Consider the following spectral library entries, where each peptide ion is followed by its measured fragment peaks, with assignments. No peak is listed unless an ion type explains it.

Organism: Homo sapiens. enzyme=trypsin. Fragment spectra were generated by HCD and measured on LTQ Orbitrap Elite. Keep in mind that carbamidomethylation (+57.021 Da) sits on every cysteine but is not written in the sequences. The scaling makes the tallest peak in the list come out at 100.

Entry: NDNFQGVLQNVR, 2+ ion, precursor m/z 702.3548
120.080 [31] "Imm-F"
175.119 [15] "y1"
202.082 [8] "a2"
212.066 [5] "b2-H2O"
213.051 [7] "b2-NH3"
230.077 [43] "b2"
234.122 [8] "int NF-CO"
262.120 [4] "int NF"
274.186 [6] "y2"
276.133 [4] "int FQ"
326.108 [4] "b3-H2O"
327.092 [8] "b3-NH3"
344.119 [22] "b3"
371.205 [5] "y3-NH3"
388.228 [10] "y3"
474.155 [5] "b4-NH3"
491.188 [17] "b4"
499.263 [5] "y4-NH3"
516.288 [20] "y4"
602.213 [4] "b5-NH3"
629.373 [53] "y5"
728.438 [13] "y6"
785.462 [100] "y7"
896.499 [15] "y8-NH3"
913.520 [52] "y8"
1060.585 [25] "y9"
1174.628 [6] "y10"
Match confidence: firm, 99%